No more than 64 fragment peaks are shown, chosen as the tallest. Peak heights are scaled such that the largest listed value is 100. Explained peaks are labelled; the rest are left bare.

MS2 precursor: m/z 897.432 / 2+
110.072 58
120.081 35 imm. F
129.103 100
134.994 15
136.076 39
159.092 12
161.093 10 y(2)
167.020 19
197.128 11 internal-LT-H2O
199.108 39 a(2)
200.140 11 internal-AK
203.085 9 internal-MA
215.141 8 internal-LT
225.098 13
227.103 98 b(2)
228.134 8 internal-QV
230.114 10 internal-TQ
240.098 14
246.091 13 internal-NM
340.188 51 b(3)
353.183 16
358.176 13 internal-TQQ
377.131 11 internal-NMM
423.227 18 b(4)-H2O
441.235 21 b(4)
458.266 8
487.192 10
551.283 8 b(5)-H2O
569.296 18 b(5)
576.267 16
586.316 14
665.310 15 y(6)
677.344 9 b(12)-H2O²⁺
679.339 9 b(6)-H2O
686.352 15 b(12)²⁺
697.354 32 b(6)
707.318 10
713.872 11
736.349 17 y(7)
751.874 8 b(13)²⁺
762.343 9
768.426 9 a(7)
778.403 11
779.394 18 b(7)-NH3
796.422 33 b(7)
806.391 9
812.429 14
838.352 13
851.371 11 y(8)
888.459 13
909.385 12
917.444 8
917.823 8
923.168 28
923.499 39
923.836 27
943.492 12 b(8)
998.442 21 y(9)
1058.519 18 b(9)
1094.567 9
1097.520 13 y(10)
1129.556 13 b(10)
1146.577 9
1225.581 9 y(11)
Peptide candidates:
1. PELTQQVFDAKNMMAA	confident, 99%
Molecular formula: C77H124N20O25S2
Bond coverage: 12 of 15
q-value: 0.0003
Protein match: Tubulin beta chain (TUBB, P07437)
Residues: 287-302

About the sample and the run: The study covers Escherichia coli and Homo sapiens. Take into account that no protease digestion was applied to these peptides. The instrument in this experiment was Orbitrap Exploris 480; ions were fragmented by HCD.